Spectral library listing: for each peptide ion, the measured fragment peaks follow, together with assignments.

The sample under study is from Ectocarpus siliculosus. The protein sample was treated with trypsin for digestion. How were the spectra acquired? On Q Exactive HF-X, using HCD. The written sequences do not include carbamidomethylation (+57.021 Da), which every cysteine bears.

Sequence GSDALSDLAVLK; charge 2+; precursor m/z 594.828
Mz=84.045 rel=17, Mz=84.082 rel=25 label=imm. K-NH3, Mz=86.097 rel=100 label=imm. L/I, Mz=101.072 rel=8, Mz=102.056 rel=26, Mz=110.072 rel=11, Mz=116.983 rel=26, Mz=117.066 rel=9 label=a2
Mz=120.081 rel=47, Mz=123.117 rel=51, Mz=127.051 rel=10 label=b2-H2O, Mz=129.103 rel=29 label=y1-H2O, Mz=130.087 rel=13 label=y1-NH3, Mz=133.044 rel=8, Mz=136.076 rel=42, Mz=143.094 rel=15
Mz=145.049 rel=8, Mz=145.061 rel=14 label=b2, Mz=147.059 rel=10, Mz=147.113 rel=25 label=y1, Mz=157.134 rel=8, Mz=159.077 rel=11, Mz=175.120 rel=24, Mz=184.133 rel=12
Mz=185.129 rel=9, Mz=187.072 rel=12, Mz=199.109 rel=10, Mz=199.181 rel=10, Mz=201.124 rel=8, Mz=202.108 rel=64, Mz=216.122 rel=10, Mz=217.134 rel=44
Mz=227.104 rel=10, Mz=242.077 rel=32 label=b3-H2O, Mz=245.127 rel=21, Mz=260.088 rel=44 label=b3, Mz=260.197 rel=19 label=y2, Mz=284.186 rel=16, Mz=284.684 rel=19, Mz=303.130 rel=14 label=a4
Mz=331.125 rel=31 label=b4, Mz=355.071 rel=8, Mz=356.071 rel=8, Mz=359.266 rel=9 label=y3, Mz=369.189 rel=15, Mz=387.188 rel=18 label=internal SDAL, Mz=469.224 rel=12, Mz=485.288 rel=16
Mz=486.254 rel=13, Mz=516.257 rel=18, Mz=585.276 rel=16, Mz=676.286 rel=11, Mz=690.303 rel=9, Mz=691.316 rel=8, Mz=697.334 rel=9, Mz=698.336 rel=10
Mz=723.295 rel=8, Mz=730.301 rel=8, Mz=745.447 rel=48 label=y7, Mz=812.357 rel=11, Mz=858.531 rel=21 label=y8, Mz=929.570 rel=9 label=y9, Mz=943.401 rel=18, Mz=1090.465 rel=12
Conf.: near certain, 99%